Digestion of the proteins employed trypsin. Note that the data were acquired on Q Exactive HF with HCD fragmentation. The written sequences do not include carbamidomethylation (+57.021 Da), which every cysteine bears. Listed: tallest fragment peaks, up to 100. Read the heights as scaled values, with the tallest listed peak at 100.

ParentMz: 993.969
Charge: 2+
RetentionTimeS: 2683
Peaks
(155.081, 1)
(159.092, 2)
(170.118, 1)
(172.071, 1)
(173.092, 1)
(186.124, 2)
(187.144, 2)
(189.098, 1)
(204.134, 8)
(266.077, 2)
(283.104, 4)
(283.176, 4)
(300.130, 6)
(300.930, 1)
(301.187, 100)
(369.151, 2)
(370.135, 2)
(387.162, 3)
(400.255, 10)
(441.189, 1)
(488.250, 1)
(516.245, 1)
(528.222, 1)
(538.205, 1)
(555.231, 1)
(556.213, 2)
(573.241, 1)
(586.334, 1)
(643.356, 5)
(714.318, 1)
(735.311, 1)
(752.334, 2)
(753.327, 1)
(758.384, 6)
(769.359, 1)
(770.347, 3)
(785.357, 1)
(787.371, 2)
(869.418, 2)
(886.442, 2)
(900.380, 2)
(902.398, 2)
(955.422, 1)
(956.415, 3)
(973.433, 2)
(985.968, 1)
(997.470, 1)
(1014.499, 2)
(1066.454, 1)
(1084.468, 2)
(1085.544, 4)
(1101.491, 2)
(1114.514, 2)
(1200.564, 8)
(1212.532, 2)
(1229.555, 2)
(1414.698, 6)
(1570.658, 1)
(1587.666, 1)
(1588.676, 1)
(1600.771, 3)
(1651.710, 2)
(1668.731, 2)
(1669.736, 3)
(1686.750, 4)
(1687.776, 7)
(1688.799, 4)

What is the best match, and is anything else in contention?
NGQSWK(hib)DAQQDGWVPGK
Conf.: probable

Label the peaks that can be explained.
| m/z | ion |
|---|---|
| 155.081 | int. PG |
| 159.092 | W immonium |
| 172.071 | b2 |
| 186.124 | y2-H2O |
| 204.134 | y2 |
| 283.104 | b3-NH3 |
| 283.176 | y3-H2O |
| 300.130 | b3 |
| 301.187 | y3 |
| 369.151 | b4-H2O |
| 370.135 | b4-NH3 |
| 387.162 | b4 |
| 400.255 | y4 |
| 488.250 | int. SWK(hib) |
| 516.245 | int. WK(hib)D |
| 555.231 | b5-H2O |
| 556.213 | b5-NH3 |
| 573.241 | b5 |
| 586.334 | y5 |
| 643.356 | y6 |
| 758.384 | y7 |
| 769.359 | b6-H2O |
| 770.347 | b6-NH3 |
| 787.371 | b6 |
| 869.418 | y8-NH3 |
| 886.442 | y8 |
| 902.398 | b7 |
| 955.422 | b8-H2O |
| 956.415 | b8-NH3 |
| 973.433 | b8 |
| 997.470 | y9-NH3 |
| 1014.499 | y9 |
| 1084.468 | b9-NH3 |
| 1085.544 | y10 |
| 1101.491 | b9 |
| 1200.564 | y11 |
| 1212.532 | b10-NH3 |
| 1229.555 | b10 |
| 1414.698 | y12 |
| 1570.658 | b13-NH3 |
| 1600.771 | y13 |
| 1668.731 | b14-H2O |
| 1669.736 | b14-NH3 |
| 1686.750 | b14 |